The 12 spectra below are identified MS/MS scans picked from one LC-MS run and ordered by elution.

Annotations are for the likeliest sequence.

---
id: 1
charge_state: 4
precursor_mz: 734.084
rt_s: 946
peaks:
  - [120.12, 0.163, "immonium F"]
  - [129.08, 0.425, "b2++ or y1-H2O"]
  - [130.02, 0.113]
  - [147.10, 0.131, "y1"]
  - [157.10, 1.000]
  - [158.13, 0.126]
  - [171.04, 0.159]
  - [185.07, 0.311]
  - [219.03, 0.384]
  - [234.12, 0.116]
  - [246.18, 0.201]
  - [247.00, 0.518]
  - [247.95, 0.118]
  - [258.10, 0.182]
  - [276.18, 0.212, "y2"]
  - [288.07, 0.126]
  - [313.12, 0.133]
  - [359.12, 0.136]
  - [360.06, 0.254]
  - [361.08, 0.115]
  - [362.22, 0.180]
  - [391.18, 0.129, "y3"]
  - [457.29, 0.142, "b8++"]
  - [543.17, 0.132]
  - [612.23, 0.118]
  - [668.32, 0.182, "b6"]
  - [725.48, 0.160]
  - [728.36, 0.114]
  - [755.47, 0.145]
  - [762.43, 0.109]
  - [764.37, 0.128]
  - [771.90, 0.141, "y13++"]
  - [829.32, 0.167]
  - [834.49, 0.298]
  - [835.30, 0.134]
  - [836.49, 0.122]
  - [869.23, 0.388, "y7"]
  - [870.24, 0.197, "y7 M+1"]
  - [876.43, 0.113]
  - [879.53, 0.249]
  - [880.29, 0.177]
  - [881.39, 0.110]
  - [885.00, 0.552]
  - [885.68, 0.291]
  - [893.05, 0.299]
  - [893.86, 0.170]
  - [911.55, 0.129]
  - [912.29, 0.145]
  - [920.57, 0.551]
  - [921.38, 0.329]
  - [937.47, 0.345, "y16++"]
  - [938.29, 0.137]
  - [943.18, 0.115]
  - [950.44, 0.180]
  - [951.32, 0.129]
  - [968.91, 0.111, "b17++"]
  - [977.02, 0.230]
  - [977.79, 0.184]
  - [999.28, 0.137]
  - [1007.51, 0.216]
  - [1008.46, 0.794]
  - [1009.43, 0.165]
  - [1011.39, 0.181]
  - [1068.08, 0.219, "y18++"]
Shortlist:
- KKPSQVMNFDSEEEDTAKPMSYDEK: 99%

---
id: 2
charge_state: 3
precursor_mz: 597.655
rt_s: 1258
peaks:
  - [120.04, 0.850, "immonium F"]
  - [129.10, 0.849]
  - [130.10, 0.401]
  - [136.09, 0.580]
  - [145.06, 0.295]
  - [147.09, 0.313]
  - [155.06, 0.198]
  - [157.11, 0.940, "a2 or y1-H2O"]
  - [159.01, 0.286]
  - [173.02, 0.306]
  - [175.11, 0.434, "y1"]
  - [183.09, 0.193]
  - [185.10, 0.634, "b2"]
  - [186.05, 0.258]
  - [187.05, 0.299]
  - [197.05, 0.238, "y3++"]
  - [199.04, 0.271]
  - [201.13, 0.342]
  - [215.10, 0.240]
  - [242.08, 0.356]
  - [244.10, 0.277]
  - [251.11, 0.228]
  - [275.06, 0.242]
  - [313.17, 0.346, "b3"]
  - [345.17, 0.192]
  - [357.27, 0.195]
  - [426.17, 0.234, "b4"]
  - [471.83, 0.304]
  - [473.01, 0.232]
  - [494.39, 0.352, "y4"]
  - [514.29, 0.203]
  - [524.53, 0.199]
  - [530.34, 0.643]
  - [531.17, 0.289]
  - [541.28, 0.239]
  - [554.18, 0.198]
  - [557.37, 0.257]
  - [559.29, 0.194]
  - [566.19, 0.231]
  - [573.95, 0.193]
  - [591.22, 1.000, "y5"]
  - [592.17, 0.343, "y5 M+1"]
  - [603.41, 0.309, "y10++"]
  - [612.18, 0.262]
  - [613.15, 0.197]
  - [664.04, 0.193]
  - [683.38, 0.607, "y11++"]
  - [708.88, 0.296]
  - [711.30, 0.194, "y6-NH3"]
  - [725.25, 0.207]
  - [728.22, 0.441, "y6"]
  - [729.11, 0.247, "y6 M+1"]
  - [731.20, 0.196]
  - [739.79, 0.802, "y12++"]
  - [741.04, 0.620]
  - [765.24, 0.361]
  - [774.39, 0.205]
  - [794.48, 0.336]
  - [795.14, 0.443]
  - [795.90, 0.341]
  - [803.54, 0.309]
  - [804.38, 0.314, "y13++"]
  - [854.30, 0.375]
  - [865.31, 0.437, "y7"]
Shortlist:
- ALQLC[+57.0215]NIIHHPTFAR: 99%

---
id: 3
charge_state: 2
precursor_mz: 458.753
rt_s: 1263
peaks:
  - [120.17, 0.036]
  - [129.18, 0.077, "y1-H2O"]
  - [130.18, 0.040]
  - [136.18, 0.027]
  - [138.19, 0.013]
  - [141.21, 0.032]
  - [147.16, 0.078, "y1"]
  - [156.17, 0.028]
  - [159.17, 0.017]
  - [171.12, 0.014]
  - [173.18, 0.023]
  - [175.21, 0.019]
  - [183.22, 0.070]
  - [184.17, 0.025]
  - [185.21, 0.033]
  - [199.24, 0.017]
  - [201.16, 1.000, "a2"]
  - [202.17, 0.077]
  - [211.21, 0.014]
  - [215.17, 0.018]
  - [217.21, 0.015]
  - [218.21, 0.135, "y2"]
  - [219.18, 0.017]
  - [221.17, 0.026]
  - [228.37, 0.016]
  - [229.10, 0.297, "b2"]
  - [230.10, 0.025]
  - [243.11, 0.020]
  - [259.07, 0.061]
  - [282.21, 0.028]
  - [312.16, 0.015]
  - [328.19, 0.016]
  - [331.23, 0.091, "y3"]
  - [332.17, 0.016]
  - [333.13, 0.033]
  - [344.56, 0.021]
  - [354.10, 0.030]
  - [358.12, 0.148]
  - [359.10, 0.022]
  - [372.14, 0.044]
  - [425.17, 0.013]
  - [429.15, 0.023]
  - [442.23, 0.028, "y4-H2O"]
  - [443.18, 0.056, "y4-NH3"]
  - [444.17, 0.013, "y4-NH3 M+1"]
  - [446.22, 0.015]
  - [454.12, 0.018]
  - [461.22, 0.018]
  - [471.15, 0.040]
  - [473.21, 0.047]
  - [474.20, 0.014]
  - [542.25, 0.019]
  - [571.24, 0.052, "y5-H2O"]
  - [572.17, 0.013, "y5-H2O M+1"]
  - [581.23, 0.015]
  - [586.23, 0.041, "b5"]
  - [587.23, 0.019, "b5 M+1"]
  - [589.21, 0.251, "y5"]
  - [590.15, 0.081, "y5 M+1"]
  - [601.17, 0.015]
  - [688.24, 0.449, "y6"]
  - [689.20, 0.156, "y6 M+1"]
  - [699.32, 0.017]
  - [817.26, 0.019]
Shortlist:
- DLVEEIAK: 99%

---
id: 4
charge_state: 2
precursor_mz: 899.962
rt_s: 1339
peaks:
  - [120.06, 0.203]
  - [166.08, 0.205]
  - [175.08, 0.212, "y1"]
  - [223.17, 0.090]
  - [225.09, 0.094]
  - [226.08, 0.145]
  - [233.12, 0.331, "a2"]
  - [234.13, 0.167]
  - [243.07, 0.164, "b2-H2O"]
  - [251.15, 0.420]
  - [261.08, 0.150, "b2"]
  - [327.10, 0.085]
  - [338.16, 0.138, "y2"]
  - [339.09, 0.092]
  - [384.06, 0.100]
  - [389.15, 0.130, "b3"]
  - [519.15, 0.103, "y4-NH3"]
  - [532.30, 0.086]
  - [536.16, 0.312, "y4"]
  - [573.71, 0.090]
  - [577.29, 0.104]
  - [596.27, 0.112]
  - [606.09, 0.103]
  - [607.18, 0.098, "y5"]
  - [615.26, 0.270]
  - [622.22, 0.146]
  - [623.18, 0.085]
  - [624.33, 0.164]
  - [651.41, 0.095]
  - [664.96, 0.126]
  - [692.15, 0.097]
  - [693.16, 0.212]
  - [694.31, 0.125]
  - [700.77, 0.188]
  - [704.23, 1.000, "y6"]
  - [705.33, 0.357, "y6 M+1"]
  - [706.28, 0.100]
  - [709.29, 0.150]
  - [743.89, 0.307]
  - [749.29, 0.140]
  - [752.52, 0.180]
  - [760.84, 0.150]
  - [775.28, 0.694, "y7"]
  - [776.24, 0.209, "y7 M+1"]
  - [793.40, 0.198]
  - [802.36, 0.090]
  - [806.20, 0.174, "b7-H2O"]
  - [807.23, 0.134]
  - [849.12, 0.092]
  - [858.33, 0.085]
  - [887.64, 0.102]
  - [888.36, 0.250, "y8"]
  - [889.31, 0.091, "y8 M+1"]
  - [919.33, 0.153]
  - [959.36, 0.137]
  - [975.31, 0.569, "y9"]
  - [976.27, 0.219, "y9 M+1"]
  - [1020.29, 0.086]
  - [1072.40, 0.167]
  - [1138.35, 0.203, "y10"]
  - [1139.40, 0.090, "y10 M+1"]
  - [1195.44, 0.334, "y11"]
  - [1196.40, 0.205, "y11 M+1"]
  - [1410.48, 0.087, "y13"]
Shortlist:
- FIQNTGYSIAPAPTYR: 99%

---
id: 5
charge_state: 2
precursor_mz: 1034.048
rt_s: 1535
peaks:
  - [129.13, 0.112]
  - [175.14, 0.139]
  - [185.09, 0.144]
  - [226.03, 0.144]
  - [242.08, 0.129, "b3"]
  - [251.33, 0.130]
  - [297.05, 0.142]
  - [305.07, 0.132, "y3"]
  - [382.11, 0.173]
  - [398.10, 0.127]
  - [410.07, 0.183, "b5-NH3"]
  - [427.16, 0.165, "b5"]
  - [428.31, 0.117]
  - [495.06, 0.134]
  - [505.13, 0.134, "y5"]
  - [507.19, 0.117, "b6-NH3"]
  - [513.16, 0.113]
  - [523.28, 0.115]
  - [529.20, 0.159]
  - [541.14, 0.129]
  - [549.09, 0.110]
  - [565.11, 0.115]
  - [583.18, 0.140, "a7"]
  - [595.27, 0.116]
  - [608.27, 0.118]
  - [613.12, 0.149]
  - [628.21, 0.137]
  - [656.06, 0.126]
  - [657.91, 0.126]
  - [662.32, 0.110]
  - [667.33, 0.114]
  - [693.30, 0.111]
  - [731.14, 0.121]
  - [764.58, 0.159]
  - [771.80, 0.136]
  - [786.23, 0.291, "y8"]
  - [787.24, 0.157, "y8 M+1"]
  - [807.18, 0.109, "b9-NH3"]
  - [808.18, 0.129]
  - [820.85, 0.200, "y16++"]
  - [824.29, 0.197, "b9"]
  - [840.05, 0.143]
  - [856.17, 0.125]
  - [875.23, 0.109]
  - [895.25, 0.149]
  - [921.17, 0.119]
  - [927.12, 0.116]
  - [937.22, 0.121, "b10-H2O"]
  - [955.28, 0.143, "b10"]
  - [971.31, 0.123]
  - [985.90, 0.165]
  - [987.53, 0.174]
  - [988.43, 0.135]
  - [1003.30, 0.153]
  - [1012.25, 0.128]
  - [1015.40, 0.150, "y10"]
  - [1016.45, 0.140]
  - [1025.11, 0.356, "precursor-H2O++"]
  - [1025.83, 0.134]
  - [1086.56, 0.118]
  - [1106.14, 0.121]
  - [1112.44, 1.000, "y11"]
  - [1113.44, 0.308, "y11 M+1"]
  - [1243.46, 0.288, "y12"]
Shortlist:
- AGLANPSNVMPQTPALTVTGK: 90%

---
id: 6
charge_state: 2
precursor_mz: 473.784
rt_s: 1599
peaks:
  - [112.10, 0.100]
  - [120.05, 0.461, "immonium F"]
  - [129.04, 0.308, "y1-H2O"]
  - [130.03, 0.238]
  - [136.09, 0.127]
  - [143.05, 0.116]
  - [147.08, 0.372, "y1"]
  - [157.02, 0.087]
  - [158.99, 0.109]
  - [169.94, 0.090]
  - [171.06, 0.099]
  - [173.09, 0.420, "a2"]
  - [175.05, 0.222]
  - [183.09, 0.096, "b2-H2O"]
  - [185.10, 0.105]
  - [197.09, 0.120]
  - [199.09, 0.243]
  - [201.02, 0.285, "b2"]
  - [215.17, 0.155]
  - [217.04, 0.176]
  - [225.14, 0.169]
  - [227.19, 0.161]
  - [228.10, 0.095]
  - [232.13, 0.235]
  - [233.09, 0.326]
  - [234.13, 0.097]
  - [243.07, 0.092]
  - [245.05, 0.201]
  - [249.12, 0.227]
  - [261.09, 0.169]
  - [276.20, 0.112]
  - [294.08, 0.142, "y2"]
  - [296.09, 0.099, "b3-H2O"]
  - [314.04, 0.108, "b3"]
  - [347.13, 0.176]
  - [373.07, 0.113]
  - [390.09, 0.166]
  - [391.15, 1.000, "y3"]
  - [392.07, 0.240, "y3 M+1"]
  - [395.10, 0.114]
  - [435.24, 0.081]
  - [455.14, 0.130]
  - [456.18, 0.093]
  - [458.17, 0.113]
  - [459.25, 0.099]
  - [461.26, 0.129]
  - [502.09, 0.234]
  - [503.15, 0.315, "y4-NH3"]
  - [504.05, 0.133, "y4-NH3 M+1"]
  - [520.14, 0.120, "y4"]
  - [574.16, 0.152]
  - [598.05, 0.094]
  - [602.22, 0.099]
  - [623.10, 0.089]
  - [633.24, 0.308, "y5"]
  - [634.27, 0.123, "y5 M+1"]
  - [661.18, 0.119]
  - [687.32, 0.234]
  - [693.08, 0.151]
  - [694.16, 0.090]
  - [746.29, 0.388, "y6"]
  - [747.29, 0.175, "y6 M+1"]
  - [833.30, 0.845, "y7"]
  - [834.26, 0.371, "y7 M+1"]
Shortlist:
- ISLLEPFK: 99%

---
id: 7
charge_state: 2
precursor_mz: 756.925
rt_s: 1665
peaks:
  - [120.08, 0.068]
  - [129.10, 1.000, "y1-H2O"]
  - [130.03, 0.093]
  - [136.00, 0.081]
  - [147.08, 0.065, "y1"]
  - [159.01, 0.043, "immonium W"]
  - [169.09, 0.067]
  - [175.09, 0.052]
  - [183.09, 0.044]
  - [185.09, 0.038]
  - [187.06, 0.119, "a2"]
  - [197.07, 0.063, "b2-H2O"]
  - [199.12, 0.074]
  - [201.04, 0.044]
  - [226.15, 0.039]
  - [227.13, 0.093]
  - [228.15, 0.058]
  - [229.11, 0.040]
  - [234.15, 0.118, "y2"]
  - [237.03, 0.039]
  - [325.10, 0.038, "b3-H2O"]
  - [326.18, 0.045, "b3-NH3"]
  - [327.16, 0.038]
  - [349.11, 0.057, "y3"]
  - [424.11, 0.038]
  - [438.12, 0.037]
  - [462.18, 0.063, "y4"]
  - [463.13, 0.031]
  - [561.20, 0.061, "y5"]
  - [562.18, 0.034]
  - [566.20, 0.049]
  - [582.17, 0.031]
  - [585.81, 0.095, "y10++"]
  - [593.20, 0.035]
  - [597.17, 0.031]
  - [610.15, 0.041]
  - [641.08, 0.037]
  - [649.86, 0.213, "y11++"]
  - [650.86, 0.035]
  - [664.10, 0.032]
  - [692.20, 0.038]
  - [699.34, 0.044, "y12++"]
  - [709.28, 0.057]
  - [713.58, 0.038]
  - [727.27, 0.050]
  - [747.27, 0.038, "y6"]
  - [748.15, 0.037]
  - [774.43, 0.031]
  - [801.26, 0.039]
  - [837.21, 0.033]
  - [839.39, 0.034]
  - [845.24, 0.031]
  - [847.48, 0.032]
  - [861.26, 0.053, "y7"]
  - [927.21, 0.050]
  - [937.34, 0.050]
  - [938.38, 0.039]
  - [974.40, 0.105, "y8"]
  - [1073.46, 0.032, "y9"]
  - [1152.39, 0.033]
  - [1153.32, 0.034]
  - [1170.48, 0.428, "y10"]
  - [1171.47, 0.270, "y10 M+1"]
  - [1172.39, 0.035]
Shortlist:
- DVKPVLNWVLDSK: 99%

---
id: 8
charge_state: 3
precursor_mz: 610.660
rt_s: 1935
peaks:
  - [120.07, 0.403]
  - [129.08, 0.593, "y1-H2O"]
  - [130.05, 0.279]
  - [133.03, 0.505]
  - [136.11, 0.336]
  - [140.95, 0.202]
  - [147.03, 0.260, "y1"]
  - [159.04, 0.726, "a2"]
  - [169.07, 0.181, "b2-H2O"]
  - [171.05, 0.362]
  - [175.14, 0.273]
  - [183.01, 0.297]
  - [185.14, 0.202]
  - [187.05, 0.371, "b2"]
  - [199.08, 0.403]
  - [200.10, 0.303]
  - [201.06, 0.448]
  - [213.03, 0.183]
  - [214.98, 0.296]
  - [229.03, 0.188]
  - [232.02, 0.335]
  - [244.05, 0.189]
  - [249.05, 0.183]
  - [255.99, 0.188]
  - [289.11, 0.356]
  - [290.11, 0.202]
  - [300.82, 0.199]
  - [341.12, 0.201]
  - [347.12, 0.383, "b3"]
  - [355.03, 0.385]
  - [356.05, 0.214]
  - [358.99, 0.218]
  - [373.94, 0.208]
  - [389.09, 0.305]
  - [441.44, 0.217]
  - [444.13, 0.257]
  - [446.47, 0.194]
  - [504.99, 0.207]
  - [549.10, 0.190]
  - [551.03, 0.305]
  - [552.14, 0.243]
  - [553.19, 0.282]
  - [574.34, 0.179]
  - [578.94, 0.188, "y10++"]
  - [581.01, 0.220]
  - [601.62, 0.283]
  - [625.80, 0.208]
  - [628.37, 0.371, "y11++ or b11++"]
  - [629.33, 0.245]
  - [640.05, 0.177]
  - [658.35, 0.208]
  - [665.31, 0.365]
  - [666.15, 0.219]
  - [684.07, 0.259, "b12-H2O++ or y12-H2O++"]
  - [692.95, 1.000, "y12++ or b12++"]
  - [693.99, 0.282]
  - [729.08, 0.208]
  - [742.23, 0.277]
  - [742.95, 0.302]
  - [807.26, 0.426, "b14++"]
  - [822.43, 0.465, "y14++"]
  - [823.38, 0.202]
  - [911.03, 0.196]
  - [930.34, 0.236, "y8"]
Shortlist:
- DAC[+57.0215]VEVLLNKIEEVAK: 99%

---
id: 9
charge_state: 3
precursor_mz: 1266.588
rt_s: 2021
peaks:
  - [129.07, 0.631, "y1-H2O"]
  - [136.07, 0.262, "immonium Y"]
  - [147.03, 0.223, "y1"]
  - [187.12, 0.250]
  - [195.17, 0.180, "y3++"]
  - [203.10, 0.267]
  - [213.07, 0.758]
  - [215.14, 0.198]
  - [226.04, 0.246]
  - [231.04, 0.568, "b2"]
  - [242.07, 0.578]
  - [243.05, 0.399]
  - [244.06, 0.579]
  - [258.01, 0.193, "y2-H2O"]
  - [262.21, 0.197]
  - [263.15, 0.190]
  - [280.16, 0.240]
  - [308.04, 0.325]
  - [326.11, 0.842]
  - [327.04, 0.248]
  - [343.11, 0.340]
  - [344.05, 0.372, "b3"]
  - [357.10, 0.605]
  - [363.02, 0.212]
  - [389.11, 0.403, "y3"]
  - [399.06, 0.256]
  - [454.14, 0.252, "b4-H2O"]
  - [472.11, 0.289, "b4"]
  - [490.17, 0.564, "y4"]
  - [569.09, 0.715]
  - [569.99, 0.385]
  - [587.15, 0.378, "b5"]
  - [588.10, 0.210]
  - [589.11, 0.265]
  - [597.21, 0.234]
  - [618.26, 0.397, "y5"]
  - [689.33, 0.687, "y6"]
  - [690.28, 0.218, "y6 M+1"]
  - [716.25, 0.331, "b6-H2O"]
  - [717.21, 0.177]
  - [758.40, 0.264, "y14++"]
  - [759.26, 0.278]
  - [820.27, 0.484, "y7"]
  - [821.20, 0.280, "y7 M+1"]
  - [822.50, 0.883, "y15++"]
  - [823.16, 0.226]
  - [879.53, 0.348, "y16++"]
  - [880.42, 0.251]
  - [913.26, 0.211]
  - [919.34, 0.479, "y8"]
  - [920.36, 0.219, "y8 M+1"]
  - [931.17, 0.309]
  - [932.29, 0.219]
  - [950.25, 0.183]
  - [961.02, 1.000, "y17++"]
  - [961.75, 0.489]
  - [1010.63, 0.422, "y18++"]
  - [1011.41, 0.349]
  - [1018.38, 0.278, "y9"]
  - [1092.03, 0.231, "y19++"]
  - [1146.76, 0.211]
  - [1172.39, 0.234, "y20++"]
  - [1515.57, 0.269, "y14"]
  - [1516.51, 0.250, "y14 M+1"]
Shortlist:
- ETIQDFNTMFNNC[+57.0215]YVYNKPGEDVVVMAQTLEK: 99%

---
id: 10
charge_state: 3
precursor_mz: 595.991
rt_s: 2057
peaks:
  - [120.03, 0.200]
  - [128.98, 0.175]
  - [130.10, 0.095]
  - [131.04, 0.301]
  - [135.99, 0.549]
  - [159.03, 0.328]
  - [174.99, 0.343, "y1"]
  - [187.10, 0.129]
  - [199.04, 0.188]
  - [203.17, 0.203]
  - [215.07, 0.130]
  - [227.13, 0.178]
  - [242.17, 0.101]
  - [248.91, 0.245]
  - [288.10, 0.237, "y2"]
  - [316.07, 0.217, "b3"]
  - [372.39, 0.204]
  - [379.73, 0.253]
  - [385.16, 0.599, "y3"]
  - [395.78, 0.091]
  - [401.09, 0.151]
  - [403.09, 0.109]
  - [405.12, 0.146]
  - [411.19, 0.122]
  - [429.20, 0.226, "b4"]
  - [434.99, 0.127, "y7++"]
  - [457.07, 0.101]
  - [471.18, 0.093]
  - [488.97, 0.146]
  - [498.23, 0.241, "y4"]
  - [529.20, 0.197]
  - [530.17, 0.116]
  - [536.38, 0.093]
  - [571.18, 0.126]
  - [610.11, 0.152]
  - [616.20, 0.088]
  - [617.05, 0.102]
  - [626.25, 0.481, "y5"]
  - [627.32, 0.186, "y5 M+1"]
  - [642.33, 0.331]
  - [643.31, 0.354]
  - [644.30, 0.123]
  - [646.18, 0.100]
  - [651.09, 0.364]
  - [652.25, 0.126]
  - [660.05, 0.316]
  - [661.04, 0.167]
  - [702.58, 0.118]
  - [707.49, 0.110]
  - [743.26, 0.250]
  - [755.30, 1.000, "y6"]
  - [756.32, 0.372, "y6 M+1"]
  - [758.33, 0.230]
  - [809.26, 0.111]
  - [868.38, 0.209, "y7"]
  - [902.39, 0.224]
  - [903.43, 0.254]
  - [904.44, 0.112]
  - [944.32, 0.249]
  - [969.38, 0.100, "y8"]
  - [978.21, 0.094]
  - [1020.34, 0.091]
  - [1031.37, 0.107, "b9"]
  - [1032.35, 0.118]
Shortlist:
- MALILDC[+57.0215]TLEQLPLR: 99%

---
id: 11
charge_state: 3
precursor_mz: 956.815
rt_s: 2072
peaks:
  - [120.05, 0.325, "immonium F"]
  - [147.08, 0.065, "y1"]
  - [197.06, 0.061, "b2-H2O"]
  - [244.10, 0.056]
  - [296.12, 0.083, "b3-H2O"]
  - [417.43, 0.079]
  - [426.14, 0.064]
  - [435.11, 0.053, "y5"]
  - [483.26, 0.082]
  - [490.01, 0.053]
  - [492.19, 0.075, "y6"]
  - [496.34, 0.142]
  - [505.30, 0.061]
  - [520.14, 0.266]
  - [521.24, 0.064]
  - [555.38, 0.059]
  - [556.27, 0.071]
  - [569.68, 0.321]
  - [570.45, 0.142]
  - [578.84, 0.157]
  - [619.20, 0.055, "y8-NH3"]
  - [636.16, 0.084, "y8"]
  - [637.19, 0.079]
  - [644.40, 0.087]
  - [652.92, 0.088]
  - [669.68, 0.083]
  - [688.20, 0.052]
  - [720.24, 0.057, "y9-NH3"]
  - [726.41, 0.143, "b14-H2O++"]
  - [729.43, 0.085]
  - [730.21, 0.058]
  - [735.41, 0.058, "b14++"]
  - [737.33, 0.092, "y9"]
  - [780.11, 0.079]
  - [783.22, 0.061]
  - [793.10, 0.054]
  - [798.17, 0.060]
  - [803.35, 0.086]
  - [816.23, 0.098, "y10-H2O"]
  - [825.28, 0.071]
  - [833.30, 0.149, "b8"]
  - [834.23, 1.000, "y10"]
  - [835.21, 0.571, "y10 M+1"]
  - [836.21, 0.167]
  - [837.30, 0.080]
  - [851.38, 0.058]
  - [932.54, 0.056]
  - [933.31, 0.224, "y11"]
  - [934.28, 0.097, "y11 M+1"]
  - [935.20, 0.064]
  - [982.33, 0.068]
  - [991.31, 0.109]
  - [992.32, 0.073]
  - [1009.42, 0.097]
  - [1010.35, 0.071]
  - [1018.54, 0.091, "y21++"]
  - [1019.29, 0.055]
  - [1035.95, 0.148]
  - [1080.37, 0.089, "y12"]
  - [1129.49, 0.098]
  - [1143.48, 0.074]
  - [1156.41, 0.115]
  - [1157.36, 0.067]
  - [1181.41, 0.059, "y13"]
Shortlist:
- LTVPPPPMPPPPTFMSTFVPTGSGGGSSK: 90%

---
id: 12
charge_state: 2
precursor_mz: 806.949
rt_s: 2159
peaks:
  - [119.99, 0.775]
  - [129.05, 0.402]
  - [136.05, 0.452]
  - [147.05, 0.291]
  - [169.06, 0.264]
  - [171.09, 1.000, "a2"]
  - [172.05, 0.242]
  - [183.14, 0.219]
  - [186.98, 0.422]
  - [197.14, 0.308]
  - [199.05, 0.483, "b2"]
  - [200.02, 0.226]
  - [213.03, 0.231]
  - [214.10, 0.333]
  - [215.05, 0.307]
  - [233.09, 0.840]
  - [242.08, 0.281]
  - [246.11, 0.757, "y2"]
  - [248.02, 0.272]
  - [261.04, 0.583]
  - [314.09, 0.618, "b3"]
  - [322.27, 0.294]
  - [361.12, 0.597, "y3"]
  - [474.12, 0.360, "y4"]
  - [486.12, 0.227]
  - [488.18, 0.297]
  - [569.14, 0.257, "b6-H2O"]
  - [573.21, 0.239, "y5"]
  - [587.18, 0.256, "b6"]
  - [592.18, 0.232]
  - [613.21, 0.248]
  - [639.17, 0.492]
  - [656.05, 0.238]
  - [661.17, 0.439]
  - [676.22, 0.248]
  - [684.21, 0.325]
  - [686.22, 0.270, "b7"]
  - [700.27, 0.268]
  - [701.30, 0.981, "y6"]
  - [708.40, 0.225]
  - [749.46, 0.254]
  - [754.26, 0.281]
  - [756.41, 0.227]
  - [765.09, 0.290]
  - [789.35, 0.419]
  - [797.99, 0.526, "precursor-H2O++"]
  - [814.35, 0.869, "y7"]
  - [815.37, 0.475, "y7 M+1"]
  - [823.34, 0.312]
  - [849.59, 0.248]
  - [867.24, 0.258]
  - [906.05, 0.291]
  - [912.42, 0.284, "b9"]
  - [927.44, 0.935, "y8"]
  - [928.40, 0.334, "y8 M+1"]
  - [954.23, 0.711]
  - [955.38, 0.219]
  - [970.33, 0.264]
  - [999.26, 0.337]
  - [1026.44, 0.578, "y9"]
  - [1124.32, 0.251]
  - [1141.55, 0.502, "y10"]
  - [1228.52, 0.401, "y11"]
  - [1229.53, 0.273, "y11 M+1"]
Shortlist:
- VVDASDVLLQVLDAR: 99%

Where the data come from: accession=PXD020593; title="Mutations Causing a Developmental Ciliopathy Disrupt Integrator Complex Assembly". Species listed for the study: Drosophila melanogaster and Homo sapiens. Sample details: strain: S2. The proteins had been digested by trypsin. Note that the instrument was Orbitrap Fusion. Expect fragment mass errors of up to 0.5 m/z.